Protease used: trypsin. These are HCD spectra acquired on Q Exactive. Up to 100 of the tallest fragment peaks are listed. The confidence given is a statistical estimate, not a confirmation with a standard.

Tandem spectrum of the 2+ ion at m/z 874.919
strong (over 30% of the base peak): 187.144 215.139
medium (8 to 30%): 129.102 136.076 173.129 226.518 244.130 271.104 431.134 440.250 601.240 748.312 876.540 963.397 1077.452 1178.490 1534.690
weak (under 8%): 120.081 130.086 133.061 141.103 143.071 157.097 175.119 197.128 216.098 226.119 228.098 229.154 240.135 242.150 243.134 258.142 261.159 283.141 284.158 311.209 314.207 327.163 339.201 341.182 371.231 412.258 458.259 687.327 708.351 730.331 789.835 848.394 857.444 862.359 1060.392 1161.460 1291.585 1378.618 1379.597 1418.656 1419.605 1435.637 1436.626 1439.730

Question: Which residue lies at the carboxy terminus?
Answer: It is aspartate (D).

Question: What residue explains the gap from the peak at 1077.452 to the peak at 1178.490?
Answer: The peaks are 101.038 apart, matching threonine (T) with residue mass 101.048.

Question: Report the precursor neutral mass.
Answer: 1747.823 Da, from (m/z − 1.00728) × 2.

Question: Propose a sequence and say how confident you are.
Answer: TIVGSITNTNFGIC(+57.02)HD
Conf.: high, 99%

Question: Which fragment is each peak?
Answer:
Imm-F: 120.081
int VG-CO: 129.102
int VG: 157.097
a2+: 187.144
b2-H2O+: 197.128
b2+: 215.139
int TN: 216.098
int VGS-H2O: 226.119
int VGS: 244.130
y2+: 271.104
b3+: 314.207
b4+: 371.231
y3+: 431.134
b5-H2O+: 440.250
b5+: 458.259
y5+: 601.240
y6+: 748.312
y7+: 862.359
y8+: 963.397
y9+: 1077.452
y10-NH3+: 1161.460
y10+: 1178.490
y11+: 1291.585
y12+: 1378.618
y13+: 1435.637
y14+: 1534.690

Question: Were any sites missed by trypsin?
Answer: No site was missed.

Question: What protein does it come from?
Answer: Colipase (CLPS, P04118), residues 91 to 106.